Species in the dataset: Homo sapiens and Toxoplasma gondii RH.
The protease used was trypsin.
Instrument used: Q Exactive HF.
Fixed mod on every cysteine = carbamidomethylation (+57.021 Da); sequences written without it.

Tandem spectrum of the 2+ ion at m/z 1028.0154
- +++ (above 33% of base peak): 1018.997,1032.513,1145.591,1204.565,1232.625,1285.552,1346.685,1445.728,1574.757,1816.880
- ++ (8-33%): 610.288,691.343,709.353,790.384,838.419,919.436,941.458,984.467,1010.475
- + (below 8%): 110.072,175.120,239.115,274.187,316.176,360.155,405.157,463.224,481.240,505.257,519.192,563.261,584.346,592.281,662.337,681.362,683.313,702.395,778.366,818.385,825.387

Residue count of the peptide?
17 amino acid residues.

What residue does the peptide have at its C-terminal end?
R (arginine).

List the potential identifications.
HTLEEVNSILEQVCEVR
Certainty: very high, 99%

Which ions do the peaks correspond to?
{"y12": 1445.728, "y11": 1346.685, "y15": 1816.880, "y13": 1574.757, "parent-H2O^2": 1018.997, "y8": 1032.513, "y10": 1232.625, "y9": 1145.591, "y6": 790.384, "y7": 919.436, "b5": 610.288, "b6": 709.353, "b6-H2O": 691.343, "b2": 239.115, "b4": 481.240, "y5": 662.337, "b14-NH3^2": 818.385, "b4-H2O": 463.224, "y1": 175.120, "y4": 563.261, "b5-H2O": 592.281, "y2": 274.187, "immonium H": 110.072}

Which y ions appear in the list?
y1, y2, y4, y5, y6, y7, y8, y9, y10, y11, y12, y13 and y15.

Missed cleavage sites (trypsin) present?
Zero missed sites.